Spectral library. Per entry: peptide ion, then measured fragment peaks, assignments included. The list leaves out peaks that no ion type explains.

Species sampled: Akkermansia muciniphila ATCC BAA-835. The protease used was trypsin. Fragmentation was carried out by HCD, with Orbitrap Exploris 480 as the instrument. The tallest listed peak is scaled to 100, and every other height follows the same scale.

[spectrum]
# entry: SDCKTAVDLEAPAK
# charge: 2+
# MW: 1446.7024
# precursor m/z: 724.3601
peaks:
129.102[100] [y1-H2O] | 147.113[18] [y1] | 232.112[26] [int(CK)] | 315.203[58] [y3]
386.240[28] [y4] | 535.215[16] [b5] | 571.825[9] [y11++] | 606.255[11] [b6]
623.329[31] [y12++] | 680.841[8] [y13++] | 705.321[9] [b7] | 743.394[25] [y7]
842.459[26] [y8] | 895.490[13] [y9-H2O] | 913.500[44] [y9] | 1014.546[64] [y10]
1133.508[10] [b11]
Confidence in the match: very strong

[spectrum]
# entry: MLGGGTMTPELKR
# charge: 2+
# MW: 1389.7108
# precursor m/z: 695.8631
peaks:
104.053[18] [immonium M] | 175.119[20] [y1] | 217.137[97] [a2] | 245.132[23] [b2]
545.289[10] [y10++] | 564.793[14] [y11-H2O++] | 573.801[27] [y11++] | 630.351[18] [y12++]
642.394[53] [y5] | 686.863[10] [parent-H2O++] | 687.358[16] [parent-NH3++] | 743.441[33] [y6]
874.484[28] [y7] | 975.537[14] [y8] | 1032.554[13] [y9] | 1089.575[17] [y10]
1128.584[10] [y11-H2O] | 1129.588[10] [y11-H2O M+1] | 1146.593[100] [y11]
Confidence in the match: very strong

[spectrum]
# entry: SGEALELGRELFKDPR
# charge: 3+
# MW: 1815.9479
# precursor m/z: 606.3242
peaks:
102.055[7] [immonium E] | 117.066[4] [a2] | 120.081[4] [immonium F] | 145.061[8] [b2]
175.119[9] [y1] | 201.088[4] [int(EA)] | 255.145[3] [y2-NH3] | 272.171[100] [y2]
274.103[11] [b3] | 345.140[8] [b4] | 615.853[3] [y10++] | 680.373[6] [y11++]
736.916[6] [y12++] | 764.394[4] [b14-H2O++] | 772.435[8] [y13++] | 773.399[26] [b14++]
865.465[3] [y15++] | 1155.599[3] [b11] | 1302.668[3] [b12]
Confidence in the match: very strong